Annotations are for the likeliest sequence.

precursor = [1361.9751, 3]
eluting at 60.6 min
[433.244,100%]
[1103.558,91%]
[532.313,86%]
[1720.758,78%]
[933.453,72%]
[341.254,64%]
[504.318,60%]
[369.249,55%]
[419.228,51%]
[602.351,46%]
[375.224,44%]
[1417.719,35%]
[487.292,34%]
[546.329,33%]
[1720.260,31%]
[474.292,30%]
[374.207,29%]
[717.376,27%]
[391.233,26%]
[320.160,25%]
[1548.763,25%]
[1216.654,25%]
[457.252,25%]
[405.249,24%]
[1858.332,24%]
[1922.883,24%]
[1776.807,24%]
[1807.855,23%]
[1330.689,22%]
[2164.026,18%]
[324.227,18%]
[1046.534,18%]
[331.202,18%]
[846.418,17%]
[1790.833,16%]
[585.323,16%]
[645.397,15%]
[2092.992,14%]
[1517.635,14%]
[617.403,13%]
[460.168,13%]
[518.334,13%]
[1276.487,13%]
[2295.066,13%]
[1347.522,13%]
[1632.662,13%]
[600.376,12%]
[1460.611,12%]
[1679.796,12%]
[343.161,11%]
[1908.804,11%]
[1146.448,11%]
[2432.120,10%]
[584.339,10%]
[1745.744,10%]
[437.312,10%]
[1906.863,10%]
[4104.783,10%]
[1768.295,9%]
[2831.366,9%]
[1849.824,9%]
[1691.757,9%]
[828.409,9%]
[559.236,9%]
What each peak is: {"341.254": "a4", "343.161": "int(DQV)", "369.249": "b4", "375.224": "y3", "433.244": "int(GVIY)", "460.168": "int(SEDQ)", "474.292": "y4", "504.318": "a5", "532.313": "b5", "584.339": "y5-H2O", "585.323": "y5-NH3", "602.351": "y5", "617.403": "a6", "645.397": "b6", "717.376": "y6", "828.409": "y7-H2O", "846.418": "y7", "933.453": "y8", "1046.534": "y9", "1103.558": "y10", "1216.654": "y11", "1330.689": "y12", "1417.719": "y13", "1548.763": "y14", "1679.796": "y15", "1691.757": "y31++", "1720.260": "y32++", "1720.758": "y32++ isotope", "1768.295": "y33-NH3++", "1776.807": "y33++", "1790.833": "y16-NH3", "1807.855": "y16", "1849.824": "y34-NH3++", "1858.332": "y34++", "1922.883": "y17", "2092.992": "y19", "2164.026": "y20", "2295.066": "y21", "2432.120": "y22"}
Peptide call: VGVIYIGDENEGYTAAHMAGIDQMMSNLGLSEDQVVEK, probability 0.99
Elemental formula: C174H275N45O62S3
Calculated monoisotopic mass: 4082.8911 Da
Error: +3.0 ppm
Bond coverage: 23 of 37
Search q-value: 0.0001
Precursor neutral mass: 4082.903 Da

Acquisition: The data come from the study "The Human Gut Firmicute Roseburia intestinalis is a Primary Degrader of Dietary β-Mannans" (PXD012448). Taxon: Roseburia intestinalis L1-82. Sample details: strain: L1-82; genome: PRJNA30005; medium: YCFA with 0.5% glucose; time: mid-exponential phase. Digestion of the proteins employed trypsin. Acquisition details: instrument Q Exactive, fragmentation HCD.